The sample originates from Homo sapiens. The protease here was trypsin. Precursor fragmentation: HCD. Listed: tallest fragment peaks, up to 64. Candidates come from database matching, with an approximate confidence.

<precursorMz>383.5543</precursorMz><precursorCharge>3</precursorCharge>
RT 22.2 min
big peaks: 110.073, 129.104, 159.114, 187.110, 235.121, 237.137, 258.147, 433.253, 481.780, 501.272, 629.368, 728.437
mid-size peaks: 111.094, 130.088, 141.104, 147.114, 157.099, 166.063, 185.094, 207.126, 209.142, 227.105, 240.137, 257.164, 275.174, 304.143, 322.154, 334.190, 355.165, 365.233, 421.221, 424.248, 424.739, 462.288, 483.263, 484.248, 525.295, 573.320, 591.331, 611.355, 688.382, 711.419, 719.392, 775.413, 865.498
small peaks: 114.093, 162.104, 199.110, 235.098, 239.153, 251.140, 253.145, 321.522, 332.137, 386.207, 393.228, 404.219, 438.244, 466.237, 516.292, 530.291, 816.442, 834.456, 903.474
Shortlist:
1. VSPHVKPEQK | 0.99
Modified residues: none; Elemental formula: C51H85N15O15; Precursor mass error: +5.3 ppm; From protein: Interferon-inducible protein AIM2 (AIM2, O14862); Location: 127-136
Identified fragments: immonium H (110.073), y(1)-H2O (129.104), y(1)-NH3 (130.088), y(1) (147.114), int. SP-CO (157.099), a(2) (159.114), int. SP (185.094), b(2) (187.110), int. PE-CO (199.110), int. PH-CO (207.126), int. HV-CO (209.142), int. PE (227.105), int. PH (235.121), int. HV (237.137), y(4)^2+ (251.140), y(2)-H2O (257.164), y(2)-NH3 (258.147), y(2) (275.174), int. SPH-H2O (304.143), y(8)^3+ (321.522), int. SPH (322.154), int. PHV (334.190), int. PEQ (355.165), int. HVK (365.233), y(3)-H2O (386.207), a(4) (393.228), y(3) (404.219), b(4) (421.221), y(7)-H2O^2+ (424.248), y(7)-NH3^2+ (424.739), y(7)^2+ (433.253), int. PHVK (462.288), y(8)^2+ (481.780), y(4)-H2O (483.263), y(4)-NH3 (484.248), y(4) (501.272), y(9)-H2O^2+ (516.292), y(9)^2+ (525.295), y(5)-H2O (611.355), y(5) (629.368), int. PHVKPE (688.382), y(6) (728.437), y(7) (865.498)